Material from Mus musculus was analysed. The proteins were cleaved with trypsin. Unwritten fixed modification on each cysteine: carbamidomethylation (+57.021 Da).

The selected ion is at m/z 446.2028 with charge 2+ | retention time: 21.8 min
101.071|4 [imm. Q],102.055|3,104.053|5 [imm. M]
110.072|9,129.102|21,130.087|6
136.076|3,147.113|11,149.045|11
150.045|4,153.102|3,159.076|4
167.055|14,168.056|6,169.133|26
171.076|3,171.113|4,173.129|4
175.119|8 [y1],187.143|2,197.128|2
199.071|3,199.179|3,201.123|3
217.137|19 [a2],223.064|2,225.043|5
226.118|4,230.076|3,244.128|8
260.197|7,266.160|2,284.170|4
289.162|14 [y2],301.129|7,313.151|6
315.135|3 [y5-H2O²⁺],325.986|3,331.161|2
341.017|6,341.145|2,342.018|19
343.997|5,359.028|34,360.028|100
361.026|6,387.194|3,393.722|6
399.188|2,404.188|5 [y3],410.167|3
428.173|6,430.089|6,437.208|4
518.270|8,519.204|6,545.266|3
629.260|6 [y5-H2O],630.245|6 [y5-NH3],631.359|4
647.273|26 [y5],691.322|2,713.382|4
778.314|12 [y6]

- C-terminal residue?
  That is arginine (R).

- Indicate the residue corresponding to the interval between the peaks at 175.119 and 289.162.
  The match is asparagine (N): gap 114.043, residue mass 114.043.

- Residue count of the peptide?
  7 residues.

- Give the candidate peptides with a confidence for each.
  {"LMQDDNR": "probable"}

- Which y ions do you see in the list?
  y1, y2, y3, y5 and y6.

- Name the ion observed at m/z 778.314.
  The peak at m/z 778.314 is y6: the last 6 residues (MQDDNR), charge 1+.

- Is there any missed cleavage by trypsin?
  It has none.

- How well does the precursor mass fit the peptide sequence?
  Computed m/z 446.2031, giving -0.6 ppm error.